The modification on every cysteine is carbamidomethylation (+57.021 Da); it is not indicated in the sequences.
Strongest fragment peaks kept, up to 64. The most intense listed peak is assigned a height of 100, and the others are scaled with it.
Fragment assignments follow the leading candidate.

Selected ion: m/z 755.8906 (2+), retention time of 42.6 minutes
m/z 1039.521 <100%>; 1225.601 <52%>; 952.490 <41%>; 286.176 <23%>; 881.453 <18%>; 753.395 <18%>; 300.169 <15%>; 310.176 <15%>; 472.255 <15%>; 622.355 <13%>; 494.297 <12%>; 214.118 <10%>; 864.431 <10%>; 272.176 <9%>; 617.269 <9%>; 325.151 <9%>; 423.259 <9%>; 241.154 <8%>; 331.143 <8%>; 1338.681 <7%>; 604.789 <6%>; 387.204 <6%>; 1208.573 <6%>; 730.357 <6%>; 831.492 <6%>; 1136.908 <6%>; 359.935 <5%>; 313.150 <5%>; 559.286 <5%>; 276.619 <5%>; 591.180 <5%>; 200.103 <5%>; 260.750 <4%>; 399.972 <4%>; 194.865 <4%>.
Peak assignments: 310.176 (y2) | 423.259 (y3) | 494.297 (y4) | 622.355 (y5) | 753.395 (y6) | 881.453 (y7) | 952.490 (y8) | 1039.521 (y9) | 1225.601 (y10) | 1338.681 (y11) | 286.176 (b3) | 472.255 (b4) | 559.286 (b5) | 864.431 (y7-NH3) | 1208.573 (y10-NH3) | 604.789 (y10-NH3++) | 200.103 (AQ internal) | 272.176 (LW-CO internal) | 300.169 (LW internal) | 331.143 (AQM internal) | 387.204 (LWS internal)
Proposed peptide: TALWSAQMQALYK (very strong, 99%)
Modified residues: none | Formula: C69H107N17O19S | Mass error: +1.1 ppm | Explained intensity: 82%

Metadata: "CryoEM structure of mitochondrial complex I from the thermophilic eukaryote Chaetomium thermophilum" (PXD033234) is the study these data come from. The biological source of the sample is Thermochaetoides thermophila. The sample: material: purified mitochondrial complex I. The peptides come from proteins digested with trypsin. The measurements used Orbitrap Fusion Lumos as the mass spectrometer and HCD for fragmentation.